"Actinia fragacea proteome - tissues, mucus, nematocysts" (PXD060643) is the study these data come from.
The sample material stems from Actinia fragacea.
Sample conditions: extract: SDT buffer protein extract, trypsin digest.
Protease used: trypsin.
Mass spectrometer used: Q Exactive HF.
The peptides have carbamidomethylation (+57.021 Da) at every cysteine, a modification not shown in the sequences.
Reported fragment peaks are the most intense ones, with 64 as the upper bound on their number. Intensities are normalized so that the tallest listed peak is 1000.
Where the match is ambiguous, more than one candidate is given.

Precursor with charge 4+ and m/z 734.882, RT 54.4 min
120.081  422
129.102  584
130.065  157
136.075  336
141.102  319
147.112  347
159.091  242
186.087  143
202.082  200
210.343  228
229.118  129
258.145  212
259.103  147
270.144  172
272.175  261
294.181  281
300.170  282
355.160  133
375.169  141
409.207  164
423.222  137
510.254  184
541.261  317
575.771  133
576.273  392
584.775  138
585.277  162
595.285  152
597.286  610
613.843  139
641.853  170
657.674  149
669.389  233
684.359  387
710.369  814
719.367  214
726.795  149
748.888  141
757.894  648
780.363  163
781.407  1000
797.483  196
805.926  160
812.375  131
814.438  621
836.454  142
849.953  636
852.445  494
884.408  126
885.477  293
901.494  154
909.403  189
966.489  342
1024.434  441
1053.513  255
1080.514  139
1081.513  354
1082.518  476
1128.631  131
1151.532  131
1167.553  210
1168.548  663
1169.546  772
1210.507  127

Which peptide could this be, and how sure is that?
KLGEQLKPQESEFLAANSNAALSSFEK
Chance of being right: 99%
Alternatives: none found

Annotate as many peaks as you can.
- 147.112: y1
- 423.222: y3
- 510.254: y4
- 597.286: y5
- 710.369: y6
- 781.407: y7
- 852.445: y8
- 966.489: y9
- 1053.513: y10
- 1167.553: y11
- 669.389: b6
- 797.483: b7
- 684.359: b12^2
- 757.894: b13^2
- 814.438: b14^2
- 849.953: b15^2
- 885.477: b16^2
- 657.674: b18^3
- 719.367: b20^3
- 129.102: y1-18
- 258.145: y2-18
- 575.771: y11-17^2
- 141.102: b3-18^2
- 270.144: b5-17^2
- 748.888: b13-18^2
- 805.926: b14-17^2
- 186.087: AN internal
- 202.082: NS internal
- 355.160: PQE internal
- 120.081: immonium F

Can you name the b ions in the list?
b6, b7, b12, b13, b14, b15, b16, b18 and b20.

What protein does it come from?
Protein LZIC-like (LOC116291430, A0A6P8HHN3, Actinia tenebrosa), residues 140 to 166.

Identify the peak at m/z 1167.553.
At m/z 1167.553: y11, corresponding to the last 11 residues (NSNAALSSFEK), charge 1+.

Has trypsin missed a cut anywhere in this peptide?
Uncut after K1; total 1.